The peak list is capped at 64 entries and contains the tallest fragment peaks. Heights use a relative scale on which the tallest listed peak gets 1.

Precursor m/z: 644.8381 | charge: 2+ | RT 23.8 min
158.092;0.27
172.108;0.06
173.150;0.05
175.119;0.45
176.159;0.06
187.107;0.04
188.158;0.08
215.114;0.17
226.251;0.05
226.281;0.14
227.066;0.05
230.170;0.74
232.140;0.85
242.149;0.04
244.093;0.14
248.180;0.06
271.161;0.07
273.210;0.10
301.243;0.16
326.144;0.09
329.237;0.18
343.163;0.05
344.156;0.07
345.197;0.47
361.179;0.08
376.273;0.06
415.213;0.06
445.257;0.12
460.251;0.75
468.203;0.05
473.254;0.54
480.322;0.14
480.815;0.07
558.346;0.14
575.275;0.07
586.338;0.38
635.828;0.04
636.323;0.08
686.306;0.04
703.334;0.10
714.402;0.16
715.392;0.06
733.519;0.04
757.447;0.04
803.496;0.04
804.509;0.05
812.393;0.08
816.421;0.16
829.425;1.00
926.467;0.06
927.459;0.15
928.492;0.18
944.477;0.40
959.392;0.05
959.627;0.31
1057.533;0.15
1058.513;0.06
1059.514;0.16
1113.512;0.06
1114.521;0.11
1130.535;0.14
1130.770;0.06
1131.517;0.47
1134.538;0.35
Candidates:
  (tmt)-DQIQDVEGR [99%]
Modified residues: a TMT 6/10/11-plex tag on the N-terminus; Formula: C50[13C]4H90N15[15N]O20; Monoisotopic mass: 1287.6622 Da; Precursor mass error: -0.4 ppm; Intensity explained: 69%; Bonds covered: 8 of 8; Protein: Leucine-rich repeat flightless-interacting protein 2 (LRRFIP2, Q9Y608); Residues: 352-360; Protein's organism: Homo sapiens; Observed mass: 1287.662 Da
Ions assigned: 158.092 -> y1-NH3 | 175.119 -> y1 | 215.114 -> y2-NH3 | 230.170 -> tag ion | 232.140 -> y2 | 242.149 -> QI internal | 244.093 -> QD internal | 343.163 -> y6-H2O++ | 344.156 -> y3-NH3 | 345.197 -> b1 | 361.179 -> y3 | 445.257 -> a2 | 460.251 -> y4 | 473.254 -> b2 | 558.346 -> a3 | 575.275 -> y5 | 586.338 -> b3 | 635.828 -> prec-H2O++ | 636.323 -> prec-NH3++ | 686.306 -> y6-NH3 | 703.334 -> y6 | 714.402 -> b4 | 812.393 -> b5-NH3 | 816.421 -> y7 | 829.425 -> b5 | 926.467 -> y8-H2O | 927.459 -> y8-NH3 | 928.492 -> b6 | 944.477 -> y8 | 1057.533 -> b7

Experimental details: Source organism: Homo sapiens. Sample conditions: strain: SaOS-2; material: osteosarcoma cells; tmt mix: MST4 overexpression and empty vector control, three replicates each. The protease here was trypsin. Which instrument and fragmentation? Orbitrap Fusion and HCD.